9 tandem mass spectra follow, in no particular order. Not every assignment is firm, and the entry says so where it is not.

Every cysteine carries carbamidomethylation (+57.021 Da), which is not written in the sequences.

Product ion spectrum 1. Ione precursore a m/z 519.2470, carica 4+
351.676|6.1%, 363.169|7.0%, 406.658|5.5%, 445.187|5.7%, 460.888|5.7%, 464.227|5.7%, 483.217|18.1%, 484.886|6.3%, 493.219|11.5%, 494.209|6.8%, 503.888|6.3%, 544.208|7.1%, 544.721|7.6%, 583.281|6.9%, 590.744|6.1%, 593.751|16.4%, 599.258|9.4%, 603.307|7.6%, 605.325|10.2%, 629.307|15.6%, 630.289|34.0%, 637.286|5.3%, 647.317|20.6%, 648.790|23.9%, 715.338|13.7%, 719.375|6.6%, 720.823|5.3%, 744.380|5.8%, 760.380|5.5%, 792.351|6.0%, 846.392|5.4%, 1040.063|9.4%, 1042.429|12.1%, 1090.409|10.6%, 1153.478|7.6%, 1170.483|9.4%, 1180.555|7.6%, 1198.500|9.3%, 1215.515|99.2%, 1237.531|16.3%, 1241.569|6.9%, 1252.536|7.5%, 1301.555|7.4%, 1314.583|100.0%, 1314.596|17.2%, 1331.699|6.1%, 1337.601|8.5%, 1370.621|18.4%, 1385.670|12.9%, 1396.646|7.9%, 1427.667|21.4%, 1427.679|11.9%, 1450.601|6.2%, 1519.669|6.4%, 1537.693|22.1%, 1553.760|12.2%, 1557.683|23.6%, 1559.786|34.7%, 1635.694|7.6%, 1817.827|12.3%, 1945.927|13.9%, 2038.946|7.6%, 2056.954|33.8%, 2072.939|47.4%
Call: QKGADFLVTEVENGGSLGSK + a calcium ion in place of two protons (+37.947 Da) (site open)
Reliability: 40%
Ions assigned:
- y8-NH3²⁺, 351.676
- b5-NH3, 483.217
- y10²⁺, 493.219
- y12-H2O²⁺, 599.258
- y7, 605.325
- b6-H2O, 629.307
- b6-NH3, 630.289
- b6, 647.317
- y13-H2O²⁺, 648.790
- y8, 719.375
- b15²⁺, 792.351
- y12-NH3, 1198.500
- y12, 1215.515
- y13, 1314.583
- b12-H2O, 1337.601
- y14, 1427.667
- y18, 1817.827
- y19, 1945.927

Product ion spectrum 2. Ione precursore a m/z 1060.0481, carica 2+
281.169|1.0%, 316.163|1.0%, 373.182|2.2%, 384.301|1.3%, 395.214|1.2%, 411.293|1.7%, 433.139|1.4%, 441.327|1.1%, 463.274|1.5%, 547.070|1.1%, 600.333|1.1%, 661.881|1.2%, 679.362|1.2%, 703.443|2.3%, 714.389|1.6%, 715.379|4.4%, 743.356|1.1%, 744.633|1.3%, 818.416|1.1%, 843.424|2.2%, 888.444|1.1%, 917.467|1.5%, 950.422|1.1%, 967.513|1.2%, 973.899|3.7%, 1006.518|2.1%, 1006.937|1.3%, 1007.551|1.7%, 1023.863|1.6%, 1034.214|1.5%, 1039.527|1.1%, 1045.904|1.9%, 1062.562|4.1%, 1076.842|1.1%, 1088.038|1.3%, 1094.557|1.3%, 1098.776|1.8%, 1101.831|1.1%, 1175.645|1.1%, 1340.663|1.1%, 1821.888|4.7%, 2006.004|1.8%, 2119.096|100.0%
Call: IAILGMDELSEEDKLTVSR
Reliability: 80%
Ions assigned:
- b4, 411.293
- y6, 703.443
- b7, 714.389
- b8, 843.424
- y16, 1821.888
- y18, 2006.004
- p, 2119.096

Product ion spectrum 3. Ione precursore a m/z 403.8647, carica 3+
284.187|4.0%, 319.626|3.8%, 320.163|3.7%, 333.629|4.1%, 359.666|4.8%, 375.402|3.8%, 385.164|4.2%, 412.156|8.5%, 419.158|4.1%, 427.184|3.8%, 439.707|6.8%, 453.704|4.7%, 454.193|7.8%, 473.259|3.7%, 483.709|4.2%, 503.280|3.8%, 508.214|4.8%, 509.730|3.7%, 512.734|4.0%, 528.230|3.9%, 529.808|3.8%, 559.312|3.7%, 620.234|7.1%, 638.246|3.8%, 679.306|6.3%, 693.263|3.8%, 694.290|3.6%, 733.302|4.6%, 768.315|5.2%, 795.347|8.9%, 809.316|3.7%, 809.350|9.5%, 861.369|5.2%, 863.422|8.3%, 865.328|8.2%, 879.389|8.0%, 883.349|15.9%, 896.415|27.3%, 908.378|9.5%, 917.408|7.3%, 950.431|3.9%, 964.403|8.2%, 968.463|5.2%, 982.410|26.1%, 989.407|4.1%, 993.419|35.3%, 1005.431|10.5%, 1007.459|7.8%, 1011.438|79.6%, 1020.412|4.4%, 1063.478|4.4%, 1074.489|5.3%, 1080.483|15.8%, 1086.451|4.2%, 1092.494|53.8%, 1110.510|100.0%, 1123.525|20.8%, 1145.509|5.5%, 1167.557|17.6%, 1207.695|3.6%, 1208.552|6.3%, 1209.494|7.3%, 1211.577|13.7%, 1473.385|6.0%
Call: no confident match

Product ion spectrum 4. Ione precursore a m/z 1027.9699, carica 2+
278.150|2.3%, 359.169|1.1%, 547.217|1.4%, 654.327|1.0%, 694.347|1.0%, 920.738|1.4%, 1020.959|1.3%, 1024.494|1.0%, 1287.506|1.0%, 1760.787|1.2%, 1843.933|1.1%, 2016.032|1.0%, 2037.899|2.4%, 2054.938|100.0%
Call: LGMESCGIHETTFNSIMK
Reliability: 40%
Ions assigned:
- y2, 278.150
- b16-NH3, 1760.787
- p, 2054.938

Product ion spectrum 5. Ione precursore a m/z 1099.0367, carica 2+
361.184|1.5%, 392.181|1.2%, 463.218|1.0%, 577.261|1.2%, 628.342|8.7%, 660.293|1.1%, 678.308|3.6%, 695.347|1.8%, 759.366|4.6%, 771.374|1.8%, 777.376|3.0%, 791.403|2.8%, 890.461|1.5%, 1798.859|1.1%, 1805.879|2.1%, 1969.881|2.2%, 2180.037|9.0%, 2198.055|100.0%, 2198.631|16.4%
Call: DLYANTVLSGGTT[-18.0106]MYPGIADR
Reliability: 15%
Other candidates: DLYANTVLSGGT[-18.0106]TMYPGIADR, 15%; DLYANTVLS[-18.0106]GGTTMYPGIADR, 10%
The site of the modification is ambiguous.
Ions assigned under the best match:
- y3, 361.184
- b3, 392.181
- b4, 463.218
- b5, 577.261
- y6, 628.342
- b6-H2O, 660.293
- b6, 678.308
- b7-H2O, 759.366
- b7, 777.376
- y7, 791.403
- b8, 890.461
- y18, 1805.879

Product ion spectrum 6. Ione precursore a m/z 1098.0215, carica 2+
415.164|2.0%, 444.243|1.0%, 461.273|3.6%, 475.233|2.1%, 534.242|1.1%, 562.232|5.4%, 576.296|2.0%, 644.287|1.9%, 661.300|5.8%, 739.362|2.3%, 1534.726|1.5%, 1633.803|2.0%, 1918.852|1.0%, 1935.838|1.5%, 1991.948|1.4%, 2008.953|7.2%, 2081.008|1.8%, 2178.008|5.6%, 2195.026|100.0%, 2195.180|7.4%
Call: DAPMFVMGVNHEKYDNSLK
Reliability: 90%
Error: +4.4 ppm | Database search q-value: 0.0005 | Source protein: Glyceraldehyde-3-phosphate dehydrogenase (GAPDH, P04406) | Location: 127-145 | Organism: Homo sapiens | Order not shown by the fragments: D1-A2, P3-M4, M7-K13, N16-S17, L18-K19
Ions assigned:
- b4, 415.164
- y4-NH3, 444.243
- y4, 461.273
- int PMFV, 475.233
- b5, 562.232
- y5, 576.296
- b6, 661.300
- y6, 739.362
- y13, 1534.726
- y14, 1633.803
- b17, 1935.838
- y17-NH3, 1991.948
- y17, 2008.953
- p, 2195.026

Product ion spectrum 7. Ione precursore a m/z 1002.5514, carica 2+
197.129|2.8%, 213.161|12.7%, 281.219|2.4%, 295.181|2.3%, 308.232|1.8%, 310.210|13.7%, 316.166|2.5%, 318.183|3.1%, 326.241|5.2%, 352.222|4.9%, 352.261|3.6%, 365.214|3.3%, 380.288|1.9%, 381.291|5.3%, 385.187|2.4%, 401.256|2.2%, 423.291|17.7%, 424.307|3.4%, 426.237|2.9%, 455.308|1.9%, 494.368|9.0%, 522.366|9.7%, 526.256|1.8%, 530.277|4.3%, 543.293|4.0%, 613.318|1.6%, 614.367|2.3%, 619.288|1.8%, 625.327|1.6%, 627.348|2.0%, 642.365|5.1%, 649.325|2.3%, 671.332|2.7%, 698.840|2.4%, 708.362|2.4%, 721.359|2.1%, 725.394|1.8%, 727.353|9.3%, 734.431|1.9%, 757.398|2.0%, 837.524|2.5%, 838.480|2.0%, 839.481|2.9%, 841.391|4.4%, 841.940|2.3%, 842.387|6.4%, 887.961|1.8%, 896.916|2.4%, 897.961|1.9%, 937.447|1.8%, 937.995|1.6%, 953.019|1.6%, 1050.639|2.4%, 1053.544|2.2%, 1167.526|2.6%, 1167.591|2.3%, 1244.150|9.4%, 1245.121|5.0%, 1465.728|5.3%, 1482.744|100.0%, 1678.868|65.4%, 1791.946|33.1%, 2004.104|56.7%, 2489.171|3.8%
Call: VILPVPAFNVINGGSHAGNK
Reliability: 99%
Error: -3.5 ppm | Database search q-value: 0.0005 | Source protein: Alpha-enolase (ENO1, P06733) | Location: 143-162 | Organism: Homo sapiens | Order not shown by the fragments: P6-F8, G13-A17, G18-K20
Ions assigned:
- int PV, 197.129
- b2, 213.161
- b3-H2O, 308.232
- int LPV, 310.210
- int PAF, 316.166
- y3, 318.183
- b3, 326.241
- b4, 423.291
- a5, 494.368
- b5, 522.366
- int PAFNVI, 642.365
- y13-NH3²⁺, 649.325
- y8, 727.353
- b8, 837.524
- y9, 841.391
- y18-NH3²⁺, 887.961
- y10-NH3, 937.447
- y19²⁺, 953.019
- b10, 1050.639
- y11, 1053.544
- y12, 1167.591
- y15-NH3, 1465.728
- y15, 1482.744
- y17, 1678.868
- y18, 1791.946
- p, 2004.104

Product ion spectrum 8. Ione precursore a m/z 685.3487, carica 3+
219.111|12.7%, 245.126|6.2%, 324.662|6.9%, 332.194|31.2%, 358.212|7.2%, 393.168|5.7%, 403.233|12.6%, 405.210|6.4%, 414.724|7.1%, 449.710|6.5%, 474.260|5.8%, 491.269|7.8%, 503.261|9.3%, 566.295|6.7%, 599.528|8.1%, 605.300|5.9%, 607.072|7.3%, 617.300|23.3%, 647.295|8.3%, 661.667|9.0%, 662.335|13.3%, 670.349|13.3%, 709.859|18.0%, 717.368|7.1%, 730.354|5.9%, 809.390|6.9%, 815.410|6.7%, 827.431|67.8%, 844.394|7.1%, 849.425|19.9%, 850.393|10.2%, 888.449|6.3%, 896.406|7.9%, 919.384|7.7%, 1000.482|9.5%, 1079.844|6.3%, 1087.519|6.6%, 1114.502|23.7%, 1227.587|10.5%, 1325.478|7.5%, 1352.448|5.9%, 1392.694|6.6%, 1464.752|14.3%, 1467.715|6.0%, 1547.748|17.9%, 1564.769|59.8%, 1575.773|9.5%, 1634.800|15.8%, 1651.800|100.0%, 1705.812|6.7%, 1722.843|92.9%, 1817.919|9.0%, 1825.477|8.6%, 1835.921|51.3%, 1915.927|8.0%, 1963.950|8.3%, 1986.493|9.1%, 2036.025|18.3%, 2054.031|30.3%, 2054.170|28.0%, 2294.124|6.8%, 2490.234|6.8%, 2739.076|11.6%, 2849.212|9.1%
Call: AFLASPEYVNLPINGNGKQ and a sodium ion in place of a proton (+21.982 Da), position not fixed by the fragments
Reliability: 90%
Source protein: Glutathione S-transferase P (GSTP1, P09211) | Location: 192-210 | Organism: Homo sapiens
Ions assigned:
- b2, 219.111
- b3, 332.194
- b4, 403.233
- y5, 503.261
- y6, 617.300
- y18³⁺, 661.667
- y8, 827.431
- b9, 1000.482
- b10, 1114.502
- b11, 1227.587
- y13, 1467.715
- y14-NH3, 1547.748
- y14, 1564.769
- y15-NH3, 1634.800
- y15, 1651.800
- b16-NH3, 1705.812
- b16, 1722.843
- y17-H2O, 1817.919
- y17, 1835.921
- p, 2054.031

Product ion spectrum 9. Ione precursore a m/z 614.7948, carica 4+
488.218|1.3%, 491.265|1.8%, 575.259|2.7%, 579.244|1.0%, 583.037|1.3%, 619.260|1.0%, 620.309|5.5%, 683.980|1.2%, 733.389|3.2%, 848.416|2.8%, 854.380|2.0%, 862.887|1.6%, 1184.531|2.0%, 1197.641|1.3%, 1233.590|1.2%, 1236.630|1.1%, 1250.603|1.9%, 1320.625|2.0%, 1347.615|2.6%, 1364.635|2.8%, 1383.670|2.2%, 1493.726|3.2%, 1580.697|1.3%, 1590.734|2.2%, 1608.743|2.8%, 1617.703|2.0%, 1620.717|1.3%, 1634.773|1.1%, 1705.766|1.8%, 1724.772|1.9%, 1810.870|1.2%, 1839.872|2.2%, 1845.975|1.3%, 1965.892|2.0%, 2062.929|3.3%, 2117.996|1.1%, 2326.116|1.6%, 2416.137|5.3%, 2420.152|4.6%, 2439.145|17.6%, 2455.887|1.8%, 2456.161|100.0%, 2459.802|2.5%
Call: EQQIVIQSSGGLSKDDIENMVK with a calcium ion in place of two protons (+37.947 Da); the site is not settled
Reliability: 40%
Ions assigned:
- y4, 491.265
- y5, 620.309
- y6, 733.389
- y7, 848.416
- b13-H2O, 1347.615
- b14, 1493.726
- b15-H2O, 1590.734
- b15, 1608.743
- b16-H2O, 1705.766
- b18, 1965.892
- b19-NH3, 2062.929
- p, 2456.161

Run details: organism=Homo sapiens. The study asks how hypoxia promotes glycolysis beyond HIF-1-driven transcription of glycolytic enzymes. Rate-limiting glycolytic enzymes were immunoprecipitated from Caco-2 intestinal epithelial cells kept in normoxia or hypoxia (1% O2), and their interactomes were analysed by mass spectrometry. The protease used was trypsin. Run on Q Exactive. Where isotope peaks gave a fragment's charge, it was converted to its singly charged m/z.